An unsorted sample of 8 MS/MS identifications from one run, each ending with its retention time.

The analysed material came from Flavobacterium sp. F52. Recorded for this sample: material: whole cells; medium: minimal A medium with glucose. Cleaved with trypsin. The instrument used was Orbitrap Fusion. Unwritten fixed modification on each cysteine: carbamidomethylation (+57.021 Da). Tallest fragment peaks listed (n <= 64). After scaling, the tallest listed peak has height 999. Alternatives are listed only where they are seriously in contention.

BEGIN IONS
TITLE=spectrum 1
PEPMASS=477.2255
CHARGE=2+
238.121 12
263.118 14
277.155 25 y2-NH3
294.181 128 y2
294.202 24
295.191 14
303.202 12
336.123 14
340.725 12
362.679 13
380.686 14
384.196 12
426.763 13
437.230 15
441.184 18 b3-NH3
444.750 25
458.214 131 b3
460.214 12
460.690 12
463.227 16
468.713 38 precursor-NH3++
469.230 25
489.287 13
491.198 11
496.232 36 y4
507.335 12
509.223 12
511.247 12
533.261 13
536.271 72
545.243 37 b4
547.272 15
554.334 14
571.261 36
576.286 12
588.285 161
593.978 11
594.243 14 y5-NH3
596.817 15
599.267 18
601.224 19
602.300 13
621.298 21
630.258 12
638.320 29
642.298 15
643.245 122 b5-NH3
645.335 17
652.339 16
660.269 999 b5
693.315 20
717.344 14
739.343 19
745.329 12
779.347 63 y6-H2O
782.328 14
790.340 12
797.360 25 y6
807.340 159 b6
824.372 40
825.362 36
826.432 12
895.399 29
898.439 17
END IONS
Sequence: RWDSDFK
Match probability: 0.95
Retention time: 17.7 min

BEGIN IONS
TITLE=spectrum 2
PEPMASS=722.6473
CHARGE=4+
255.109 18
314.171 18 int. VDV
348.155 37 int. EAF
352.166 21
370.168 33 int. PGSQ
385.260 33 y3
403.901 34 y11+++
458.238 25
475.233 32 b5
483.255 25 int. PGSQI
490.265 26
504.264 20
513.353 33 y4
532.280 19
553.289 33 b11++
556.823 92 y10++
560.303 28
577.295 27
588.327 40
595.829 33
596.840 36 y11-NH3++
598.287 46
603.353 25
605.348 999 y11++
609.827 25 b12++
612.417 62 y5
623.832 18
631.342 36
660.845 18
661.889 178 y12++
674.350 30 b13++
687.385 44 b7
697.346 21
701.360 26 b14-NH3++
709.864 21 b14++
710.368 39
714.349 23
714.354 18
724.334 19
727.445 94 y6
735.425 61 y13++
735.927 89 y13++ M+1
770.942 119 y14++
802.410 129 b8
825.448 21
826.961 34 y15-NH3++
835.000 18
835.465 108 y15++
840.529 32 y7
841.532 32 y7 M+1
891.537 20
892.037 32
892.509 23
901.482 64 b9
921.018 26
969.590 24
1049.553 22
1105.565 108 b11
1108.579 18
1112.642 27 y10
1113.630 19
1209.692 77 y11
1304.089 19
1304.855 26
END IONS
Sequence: TKGGMIVDVFGIEAFLPGSQIDVKPIR
Match probability: 0.99
Retention time: 43.9 min

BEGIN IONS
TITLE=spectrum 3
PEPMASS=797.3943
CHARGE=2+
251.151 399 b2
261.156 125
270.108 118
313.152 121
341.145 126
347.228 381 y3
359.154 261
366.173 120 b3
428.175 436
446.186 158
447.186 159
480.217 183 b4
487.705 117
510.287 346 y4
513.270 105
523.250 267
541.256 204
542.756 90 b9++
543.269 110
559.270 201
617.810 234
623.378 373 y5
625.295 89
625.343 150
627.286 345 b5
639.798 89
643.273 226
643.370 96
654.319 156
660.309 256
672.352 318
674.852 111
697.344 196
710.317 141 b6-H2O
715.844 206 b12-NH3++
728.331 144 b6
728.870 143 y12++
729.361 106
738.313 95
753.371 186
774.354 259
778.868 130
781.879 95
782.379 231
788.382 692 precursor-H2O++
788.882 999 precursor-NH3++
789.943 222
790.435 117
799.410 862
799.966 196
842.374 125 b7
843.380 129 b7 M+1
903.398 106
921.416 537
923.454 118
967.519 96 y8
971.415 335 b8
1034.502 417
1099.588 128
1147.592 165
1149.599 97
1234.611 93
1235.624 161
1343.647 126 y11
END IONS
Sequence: HLDNFTNELYSIK
Match probability: 0.99
Retention time: 33.5 min

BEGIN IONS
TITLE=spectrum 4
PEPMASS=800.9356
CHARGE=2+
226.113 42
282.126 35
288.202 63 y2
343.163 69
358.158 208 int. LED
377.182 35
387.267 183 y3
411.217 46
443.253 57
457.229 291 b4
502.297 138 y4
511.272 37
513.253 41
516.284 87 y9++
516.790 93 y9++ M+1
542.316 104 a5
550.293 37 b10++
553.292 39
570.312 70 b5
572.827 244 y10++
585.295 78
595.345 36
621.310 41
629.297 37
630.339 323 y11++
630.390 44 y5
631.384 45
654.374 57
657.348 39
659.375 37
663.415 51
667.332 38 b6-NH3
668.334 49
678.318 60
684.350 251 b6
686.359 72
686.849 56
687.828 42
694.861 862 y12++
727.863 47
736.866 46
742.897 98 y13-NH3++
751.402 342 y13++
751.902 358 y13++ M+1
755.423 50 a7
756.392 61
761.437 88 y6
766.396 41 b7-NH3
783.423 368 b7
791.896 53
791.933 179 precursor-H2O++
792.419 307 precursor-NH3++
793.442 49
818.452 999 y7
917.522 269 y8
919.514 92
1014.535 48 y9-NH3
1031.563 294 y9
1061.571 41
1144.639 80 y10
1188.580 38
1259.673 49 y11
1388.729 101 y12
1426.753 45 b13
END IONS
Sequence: VLEDLNVGMKDVIR
Match probability: 0.99
Retention time: 34.3 min

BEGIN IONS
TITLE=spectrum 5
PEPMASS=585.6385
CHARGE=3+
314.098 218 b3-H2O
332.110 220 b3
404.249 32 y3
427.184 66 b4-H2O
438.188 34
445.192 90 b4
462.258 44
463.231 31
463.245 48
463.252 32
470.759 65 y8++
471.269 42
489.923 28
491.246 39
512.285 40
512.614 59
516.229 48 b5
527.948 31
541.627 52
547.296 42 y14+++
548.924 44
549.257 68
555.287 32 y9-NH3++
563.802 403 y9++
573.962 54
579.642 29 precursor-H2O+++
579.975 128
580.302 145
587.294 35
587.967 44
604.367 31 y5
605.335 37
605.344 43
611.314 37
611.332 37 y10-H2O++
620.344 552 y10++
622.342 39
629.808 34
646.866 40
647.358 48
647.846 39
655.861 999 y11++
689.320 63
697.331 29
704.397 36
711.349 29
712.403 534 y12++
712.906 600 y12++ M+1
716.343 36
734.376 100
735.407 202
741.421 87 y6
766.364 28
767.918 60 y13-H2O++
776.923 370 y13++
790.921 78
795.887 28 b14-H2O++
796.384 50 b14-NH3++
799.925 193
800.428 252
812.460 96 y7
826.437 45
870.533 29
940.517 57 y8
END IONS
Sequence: DSELALWQAHTVEKK
Match probability: 0.99
Retention time: 27.5 min

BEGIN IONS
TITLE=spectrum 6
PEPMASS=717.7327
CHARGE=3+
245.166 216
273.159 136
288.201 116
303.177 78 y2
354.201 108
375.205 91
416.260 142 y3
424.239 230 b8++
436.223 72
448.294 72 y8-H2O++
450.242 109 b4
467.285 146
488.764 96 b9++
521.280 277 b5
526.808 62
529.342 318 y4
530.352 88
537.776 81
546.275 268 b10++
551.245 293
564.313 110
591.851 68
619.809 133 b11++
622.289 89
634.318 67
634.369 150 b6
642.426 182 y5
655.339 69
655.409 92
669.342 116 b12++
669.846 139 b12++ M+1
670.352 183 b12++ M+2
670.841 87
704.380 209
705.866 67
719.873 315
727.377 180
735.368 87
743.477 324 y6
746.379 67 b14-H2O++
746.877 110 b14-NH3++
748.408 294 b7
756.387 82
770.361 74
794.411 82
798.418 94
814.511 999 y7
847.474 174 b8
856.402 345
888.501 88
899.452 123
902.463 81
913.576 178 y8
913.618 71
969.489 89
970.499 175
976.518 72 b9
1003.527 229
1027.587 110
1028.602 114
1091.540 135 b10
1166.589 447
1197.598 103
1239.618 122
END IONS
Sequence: HLAQALNVEDFVATLLIQR
Match probability: 0.99
Retention time: 46.4 min

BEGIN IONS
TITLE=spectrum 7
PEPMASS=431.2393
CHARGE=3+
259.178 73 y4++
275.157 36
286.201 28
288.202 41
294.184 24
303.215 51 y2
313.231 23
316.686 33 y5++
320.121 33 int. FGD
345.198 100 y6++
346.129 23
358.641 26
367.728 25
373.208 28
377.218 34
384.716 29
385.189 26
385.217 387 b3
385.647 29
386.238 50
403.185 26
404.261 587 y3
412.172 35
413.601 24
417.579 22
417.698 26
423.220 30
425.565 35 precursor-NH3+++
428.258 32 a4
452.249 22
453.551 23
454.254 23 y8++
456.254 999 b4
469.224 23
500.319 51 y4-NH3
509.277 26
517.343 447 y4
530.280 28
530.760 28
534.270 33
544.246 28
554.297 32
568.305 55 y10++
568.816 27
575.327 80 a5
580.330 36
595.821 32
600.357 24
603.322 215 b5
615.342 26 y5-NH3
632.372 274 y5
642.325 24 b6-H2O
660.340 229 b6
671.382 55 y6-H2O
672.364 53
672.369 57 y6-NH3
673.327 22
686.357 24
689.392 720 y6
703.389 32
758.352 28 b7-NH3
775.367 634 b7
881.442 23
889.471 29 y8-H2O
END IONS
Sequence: RIDAFGDITKR
Match probability: 0.99
Retention time: 21.5 min

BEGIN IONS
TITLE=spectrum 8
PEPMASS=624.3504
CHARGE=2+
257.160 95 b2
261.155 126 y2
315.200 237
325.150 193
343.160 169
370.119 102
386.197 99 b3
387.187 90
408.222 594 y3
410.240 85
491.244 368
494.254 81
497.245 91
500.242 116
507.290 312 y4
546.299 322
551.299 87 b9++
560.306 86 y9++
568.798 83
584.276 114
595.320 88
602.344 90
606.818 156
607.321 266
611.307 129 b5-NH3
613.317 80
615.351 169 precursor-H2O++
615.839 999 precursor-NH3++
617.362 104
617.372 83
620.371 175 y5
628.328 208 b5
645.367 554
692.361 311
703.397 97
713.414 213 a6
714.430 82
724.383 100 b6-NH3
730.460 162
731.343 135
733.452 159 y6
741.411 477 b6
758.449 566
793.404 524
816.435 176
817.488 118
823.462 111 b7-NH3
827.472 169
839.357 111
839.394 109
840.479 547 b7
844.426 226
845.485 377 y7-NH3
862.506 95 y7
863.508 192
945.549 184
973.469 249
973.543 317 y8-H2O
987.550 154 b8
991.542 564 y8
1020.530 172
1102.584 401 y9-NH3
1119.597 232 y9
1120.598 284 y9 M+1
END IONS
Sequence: KQEELLVFNK
Match probability: 0.99
Apparently also in the isolation window: RLFEVLSQEK, 2+, precursor 624.85. Ions: 491.244 -> y4; 546.299 -> b4; 645.367 -> b5; 703.397 -> y6; 758.449 -> b6
Retention time: 26.5 min